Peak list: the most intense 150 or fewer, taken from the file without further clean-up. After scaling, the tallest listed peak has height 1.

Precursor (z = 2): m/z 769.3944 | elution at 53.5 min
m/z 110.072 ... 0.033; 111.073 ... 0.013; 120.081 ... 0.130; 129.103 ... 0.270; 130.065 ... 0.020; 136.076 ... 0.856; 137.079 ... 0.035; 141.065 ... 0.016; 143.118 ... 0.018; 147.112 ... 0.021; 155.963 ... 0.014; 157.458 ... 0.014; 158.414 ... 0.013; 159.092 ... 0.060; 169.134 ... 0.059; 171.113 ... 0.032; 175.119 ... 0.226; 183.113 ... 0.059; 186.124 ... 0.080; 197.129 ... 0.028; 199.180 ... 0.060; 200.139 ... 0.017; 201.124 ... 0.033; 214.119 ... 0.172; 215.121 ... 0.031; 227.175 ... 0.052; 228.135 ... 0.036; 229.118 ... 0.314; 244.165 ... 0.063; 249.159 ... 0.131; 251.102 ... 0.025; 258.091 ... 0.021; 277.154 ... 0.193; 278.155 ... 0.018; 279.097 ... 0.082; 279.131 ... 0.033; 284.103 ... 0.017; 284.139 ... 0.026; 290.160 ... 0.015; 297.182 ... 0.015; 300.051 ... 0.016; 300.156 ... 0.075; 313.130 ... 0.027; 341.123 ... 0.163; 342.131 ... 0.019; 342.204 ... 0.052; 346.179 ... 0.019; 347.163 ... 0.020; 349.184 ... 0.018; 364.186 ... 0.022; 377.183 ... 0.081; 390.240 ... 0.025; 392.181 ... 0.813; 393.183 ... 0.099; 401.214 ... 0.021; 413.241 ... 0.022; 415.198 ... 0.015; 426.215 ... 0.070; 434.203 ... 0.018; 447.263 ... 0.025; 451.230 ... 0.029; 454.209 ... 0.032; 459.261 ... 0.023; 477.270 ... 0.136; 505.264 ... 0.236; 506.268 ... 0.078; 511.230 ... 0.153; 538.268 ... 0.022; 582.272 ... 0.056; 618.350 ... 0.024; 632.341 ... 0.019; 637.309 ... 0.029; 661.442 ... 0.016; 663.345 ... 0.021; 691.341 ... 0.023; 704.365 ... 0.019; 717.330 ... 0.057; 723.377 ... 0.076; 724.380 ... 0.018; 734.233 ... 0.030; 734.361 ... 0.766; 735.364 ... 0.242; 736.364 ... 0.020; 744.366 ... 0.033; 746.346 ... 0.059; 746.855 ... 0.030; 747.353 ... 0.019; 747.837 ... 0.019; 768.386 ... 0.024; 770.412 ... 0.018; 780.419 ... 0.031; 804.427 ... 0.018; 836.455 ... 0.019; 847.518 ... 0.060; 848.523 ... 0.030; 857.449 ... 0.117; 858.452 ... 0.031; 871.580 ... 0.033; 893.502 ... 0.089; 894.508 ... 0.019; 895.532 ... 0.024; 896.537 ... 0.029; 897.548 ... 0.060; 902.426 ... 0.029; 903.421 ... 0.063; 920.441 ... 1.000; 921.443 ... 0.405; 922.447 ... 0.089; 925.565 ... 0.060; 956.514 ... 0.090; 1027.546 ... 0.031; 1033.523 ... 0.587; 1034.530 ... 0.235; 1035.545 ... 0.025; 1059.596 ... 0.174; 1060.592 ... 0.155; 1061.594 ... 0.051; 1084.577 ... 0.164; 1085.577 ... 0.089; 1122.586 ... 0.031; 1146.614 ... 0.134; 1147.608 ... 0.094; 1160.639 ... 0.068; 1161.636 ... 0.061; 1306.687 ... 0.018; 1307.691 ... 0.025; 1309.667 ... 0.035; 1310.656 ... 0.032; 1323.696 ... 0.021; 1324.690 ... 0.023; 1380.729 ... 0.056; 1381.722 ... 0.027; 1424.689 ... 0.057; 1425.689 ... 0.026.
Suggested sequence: IDYLIWPWFER, probability 95%
Calculated mass: 1536.7765 Da
Mass error: -1.5 ppm
Intensity explained: 64%
Precursor neutral mass: 1536.774 Da
Residues the ladder does not order: F9-E10
Assignments: 120.08 imm F, 136.08 imm Y, 137.08 imm Y+i, 159.09 imm W, 175.12 y1, 199.18 internal LI-CO, 201.12 a2, 227.18 internal LI, 229.12 b2, 249.16 internal YL-CO, 251.10 internal DY-CO, 277.15 internal YL, 278.16 internal YL+i, 279.10 internal DY, 284.14 internal WP, 364.19 a3, 390.24 internal YLI, 392.18 b3, 393.18 b3+i, 434.20 y3-NH3, 451.23 y3, 477.27 a4, 505.26 b4, 506.27 b4+i, 618.35 b5, 637.31 y4, 717.33 y5-NH3, 734.36 y5, 735.36 y5+i, 736.36 y5+2i, 804.43 b6, 902.43 y6-H2O, 903.42 y6-NH3, 920.44 y6, 921.44 y6+i, 922.45 y6+2i, 1033.52 y7, 1034.53 y7+i, 1146.61 y8, 1147.61 y8+i, 1309.67 y9, 1424.69 y10, 1425.69 y10+i

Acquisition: Sample source (organism): Homo sapiens. Conditions of this sample: run type: fraction series; strain: Hep3B; material: cells; health: hepatocellular carcinoma; method: Q Exactive, data-dependent LC-MS/MS; fraction: fraction 19. The data were collected using HCD fragmentation.